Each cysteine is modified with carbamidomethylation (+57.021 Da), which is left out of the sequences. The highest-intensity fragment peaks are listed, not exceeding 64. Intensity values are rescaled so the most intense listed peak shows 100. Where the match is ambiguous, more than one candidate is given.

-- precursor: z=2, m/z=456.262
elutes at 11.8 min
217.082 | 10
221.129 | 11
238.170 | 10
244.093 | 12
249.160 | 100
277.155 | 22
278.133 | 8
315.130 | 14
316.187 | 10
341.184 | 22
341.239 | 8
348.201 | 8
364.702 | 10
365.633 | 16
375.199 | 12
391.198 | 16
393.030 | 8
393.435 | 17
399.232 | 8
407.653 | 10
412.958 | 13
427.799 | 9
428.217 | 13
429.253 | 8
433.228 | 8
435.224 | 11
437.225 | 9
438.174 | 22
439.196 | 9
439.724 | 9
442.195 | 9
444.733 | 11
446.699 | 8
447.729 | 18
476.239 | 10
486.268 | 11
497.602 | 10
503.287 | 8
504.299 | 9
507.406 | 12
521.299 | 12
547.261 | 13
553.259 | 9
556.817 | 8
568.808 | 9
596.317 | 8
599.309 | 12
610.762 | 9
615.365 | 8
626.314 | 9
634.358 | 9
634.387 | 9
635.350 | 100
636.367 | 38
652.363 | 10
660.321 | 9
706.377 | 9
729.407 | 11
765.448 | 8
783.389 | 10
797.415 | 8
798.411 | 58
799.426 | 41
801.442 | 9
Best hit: LYNEAR(+10)K(+8), low, 50%
Measured neutral mass: 910.509 Da
Labelled peaks:
249.160: a2
277.155: b2
315.130: internal NEA
391.198: b3
504.299: y4-NH3
635.350: y5
798.411: y6

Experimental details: Material from Homo sapiens was analysed. Proteins were subjected to digestion with trypsin. Mass spectrometer Orbitrap Fusion Lumos, fragmentation HCD.